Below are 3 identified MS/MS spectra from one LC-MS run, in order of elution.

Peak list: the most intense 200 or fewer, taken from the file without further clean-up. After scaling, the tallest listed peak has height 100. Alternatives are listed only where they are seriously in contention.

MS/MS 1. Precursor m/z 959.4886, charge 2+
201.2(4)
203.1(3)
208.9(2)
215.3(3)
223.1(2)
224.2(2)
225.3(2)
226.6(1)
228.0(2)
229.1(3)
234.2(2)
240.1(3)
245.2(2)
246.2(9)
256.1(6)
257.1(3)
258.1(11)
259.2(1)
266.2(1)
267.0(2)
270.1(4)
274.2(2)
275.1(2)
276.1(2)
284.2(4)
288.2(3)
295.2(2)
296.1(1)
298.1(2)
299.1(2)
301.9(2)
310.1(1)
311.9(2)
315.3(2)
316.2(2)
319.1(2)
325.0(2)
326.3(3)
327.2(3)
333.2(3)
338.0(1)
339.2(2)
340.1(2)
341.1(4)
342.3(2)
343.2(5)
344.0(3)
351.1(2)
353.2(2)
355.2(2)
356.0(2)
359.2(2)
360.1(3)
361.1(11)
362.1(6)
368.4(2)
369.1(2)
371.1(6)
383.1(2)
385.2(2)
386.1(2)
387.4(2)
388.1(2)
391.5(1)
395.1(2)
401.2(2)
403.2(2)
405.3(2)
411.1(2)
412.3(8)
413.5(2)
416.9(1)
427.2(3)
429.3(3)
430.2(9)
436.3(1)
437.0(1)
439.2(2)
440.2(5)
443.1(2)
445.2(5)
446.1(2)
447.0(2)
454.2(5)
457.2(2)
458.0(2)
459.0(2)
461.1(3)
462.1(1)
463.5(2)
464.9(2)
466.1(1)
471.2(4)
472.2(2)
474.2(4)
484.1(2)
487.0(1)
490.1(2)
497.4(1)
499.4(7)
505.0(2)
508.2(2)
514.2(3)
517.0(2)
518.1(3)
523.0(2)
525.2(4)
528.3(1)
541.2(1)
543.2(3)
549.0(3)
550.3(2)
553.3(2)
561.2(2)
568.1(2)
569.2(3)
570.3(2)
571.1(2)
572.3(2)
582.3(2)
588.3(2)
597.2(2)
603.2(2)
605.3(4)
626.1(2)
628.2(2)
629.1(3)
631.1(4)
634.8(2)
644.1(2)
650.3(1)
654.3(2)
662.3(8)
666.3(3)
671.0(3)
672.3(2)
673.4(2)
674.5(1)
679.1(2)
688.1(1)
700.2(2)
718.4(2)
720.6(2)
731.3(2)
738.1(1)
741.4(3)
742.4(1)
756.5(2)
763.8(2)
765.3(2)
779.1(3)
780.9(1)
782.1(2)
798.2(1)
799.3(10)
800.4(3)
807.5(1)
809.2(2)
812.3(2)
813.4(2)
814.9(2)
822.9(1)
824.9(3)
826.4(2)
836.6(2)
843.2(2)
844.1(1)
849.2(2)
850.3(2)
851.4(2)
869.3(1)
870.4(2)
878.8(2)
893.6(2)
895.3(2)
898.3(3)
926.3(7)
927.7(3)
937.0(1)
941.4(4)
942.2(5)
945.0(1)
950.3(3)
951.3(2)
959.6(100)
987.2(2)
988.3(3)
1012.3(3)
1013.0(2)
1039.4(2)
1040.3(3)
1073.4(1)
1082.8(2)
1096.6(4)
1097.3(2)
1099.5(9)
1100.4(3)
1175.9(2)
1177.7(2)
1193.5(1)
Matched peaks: y2 +SK (234.2), y5 +HGA (499.4), y6 +E (628.2), y7 +I (741.4), y9 +GK (926.3), y10 +I (1039.4), y11 +G (1096.6), b2 +DS (203.1), b3 +A (274.2), b4 +S (361.1), b6 +SI (561.2), b12 (1177.7), b3-H2O (256.1), b5-H2O (430.2), b6-H2O (543.2), a3 (246.2), y7 iso1 (742.4)
Rank 1: DSASSIFNGIGKIEHGASK
Estimated probability: 95%
Also possible: none in contention
PTMs: none; Formula: C82H132N24O29; Mass error: +1.8 ppm; Taxon: Bacillus subtilis

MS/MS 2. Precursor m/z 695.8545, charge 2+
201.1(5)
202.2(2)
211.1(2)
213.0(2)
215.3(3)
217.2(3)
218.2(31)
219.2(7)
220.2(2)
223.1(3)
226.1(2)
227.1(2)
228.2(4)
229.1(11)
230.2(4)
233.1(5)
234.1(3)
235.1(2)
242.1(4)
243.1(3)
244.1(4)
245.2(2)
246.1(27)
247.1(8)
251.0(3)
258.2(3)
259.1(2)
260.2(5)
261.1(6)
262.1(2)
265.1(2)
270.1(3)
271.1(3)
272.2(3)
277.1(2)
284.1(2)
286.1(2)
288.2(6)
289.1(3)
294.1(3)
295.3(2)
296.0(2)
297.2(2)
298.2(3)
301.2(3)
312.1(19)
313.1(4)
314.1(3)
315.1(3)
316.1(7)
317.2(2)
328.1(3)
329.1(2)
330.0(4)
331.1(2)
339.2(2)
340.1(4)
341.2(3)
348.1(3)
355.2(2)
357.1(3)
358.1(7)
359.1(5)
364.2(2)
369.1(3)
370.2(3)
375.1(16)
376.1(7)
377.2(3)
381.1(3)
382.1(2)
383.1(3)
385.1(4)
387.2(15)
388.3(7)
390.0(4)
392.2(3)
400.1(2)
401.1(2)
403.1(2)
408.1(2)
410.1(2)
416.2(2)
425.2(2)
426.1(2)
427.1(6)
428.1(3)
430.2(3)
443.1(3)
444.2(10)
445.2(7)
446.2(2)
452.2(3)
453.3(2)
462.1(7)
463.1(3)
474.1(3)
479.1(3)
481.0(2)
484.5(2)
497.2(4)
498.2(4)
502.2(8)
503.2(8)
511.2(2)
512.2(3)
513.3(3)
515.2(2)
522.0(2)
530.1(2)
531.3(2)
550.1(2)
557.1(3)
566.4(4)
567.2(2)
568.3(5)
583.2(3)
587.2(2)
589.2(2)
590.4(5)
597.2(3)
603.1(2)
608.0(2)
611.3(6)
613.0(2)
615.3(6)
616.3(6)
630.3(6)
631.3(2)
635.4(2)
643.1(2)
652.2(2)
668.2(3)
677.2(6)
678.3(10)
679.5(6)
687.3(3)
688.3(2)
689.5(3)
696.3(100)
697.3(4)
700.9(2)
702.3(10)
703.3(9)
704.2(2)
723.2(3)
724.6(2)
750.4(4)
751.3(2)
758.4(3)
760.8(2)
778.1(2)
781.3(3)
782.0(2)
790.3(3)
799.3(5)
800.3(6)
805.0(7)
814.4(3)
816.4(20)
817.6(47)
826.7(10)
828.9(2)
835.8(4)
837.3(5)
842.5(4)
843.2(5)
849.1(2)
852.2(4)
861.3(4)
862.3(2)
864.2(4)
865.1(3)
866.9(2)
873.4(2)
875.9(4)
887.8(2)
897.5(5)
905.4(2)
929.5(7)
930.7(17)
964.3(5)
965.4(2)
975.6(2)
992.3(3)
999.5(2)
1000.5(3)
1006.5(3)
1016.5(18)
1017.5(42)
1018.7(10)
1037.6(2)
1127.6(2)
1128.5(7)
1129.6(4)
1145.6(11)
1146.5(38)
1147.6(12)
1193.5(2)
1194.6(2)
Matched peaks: y2 +LR (288.2), y3 +V (387.2), y4 +D (502.2), y5 +L (615.3), y6 +S (702.3), y7 +N (816.4), y8 +I (929.5), y9 +S (1016.5), y10 +E (1145.6), b2 +NM (246.1), b3 +E (375.1), b4 +S (462.1), y2-NH3 (271.1), y9-NH3 (999.5), y10-NH3 (1128.5), b3-H2O (357.1), b3-NH3 (358.1), b4-H2O (444.2), b5-H2O (557.1), a2 (218.2), b4 iso1 (463.1), y10-NH3 iso1 (1129.6)
Rank 1: NMESINSLDVLR
Estimated probability: 99%
Also possible: none in contention
PTMs: none; Formula: C57H99N17O21S; Mass error: +1.6 ppm; Taxon: Bacillus subtilis

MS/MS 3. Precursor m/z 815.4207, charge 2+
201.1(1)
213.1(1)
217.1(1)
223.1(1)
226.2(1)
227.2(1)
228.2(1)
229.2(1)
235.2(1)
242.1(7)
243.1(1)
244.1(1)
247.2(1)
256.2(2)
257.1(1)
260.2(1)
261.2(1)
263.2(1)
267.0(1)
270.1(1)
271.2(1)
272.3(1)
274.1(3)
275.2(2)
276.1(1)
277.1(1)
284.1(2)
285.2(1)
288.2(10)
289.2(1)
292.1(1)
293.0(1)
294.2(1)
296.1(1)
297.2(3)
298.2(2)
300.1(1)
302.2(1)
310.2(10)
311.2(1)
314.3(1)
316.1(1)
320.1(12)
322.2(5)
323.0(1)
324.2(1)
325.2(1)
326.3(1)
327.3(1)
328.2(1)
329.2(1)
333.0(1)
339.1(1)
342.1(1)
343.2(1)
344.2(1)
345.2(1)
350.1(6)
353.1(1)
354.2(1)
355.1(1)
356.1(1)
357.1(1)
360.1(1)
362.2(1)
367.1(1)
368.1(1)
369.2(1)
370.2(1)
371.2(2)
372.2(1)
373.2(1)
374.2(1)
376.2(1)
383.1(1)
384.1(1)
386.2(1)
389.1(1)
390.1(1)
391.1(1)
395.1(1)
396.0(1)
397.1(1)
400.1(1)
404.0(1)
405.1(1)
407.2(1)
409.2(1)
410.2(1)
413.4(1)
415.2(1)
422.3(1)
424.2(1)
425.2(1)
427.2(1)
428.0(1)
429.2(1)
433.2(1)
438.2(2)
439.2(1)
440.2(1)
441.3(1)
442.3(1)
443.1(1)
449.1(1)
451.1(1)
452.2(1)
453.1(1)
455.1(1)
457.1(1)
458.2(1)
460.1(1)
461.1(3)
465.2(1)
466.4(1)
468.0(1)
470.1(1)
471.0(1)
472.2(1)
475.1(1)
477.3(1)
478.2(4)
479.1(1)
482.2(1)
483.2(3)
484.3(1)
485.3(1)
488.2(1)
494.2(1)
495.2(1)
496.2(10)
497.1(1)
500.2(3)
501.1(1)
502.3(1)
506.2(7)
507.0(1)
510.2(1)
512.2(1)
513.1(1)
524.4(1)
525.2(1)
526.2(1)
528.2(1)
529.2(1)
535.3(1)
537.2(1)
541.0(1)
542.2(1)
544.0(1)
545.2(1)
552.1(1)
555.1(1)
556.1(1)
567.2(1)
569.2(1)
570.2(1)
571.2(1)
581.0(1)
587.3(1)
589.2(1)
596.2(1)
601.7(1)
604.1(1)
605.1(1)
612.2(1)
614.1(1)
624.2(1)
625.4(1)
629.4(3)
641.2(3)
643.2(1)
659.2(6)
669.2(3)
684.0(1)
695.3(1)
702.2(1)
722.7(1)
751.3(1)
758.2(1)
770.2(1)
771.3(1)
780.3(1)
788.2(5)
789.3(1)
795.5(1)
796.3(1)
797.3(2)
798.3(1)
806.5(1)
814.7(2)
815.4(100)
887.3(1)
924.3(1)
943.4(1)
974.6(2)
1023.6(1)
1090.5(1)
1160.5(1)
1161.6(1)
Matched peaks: y2 +NK (261.2), y7 (788.2), y9 +SV (974.6), y11(2+) +PW (629.4), b3 +LAG (242.1), b4 +M (373.2), b5-H2O (452.2), b5-H2O iso1 (453.1), y7 iso1 (789.3)
Rank 1: LAGMPWSVPSETLNK
Estimated probability: 90%
Also possible: none in contention
PTMs: none; Formula: C73H116N18O22S; Mass error: +2.2 ppm; Taxon: Bacillus subtilis

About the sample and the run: The biological material was derived from Bacillus subtilis subsp. subtilis NCIB 3610 = ATCC 6051 = DSM 10. Experimental condition: strain: NCIB 3610; material: pellicle biofilm cells; time: 32 h. Digest: trypsin. Dissociation method: HCD. Expect fragment mass errors of up to 0.5 m/z.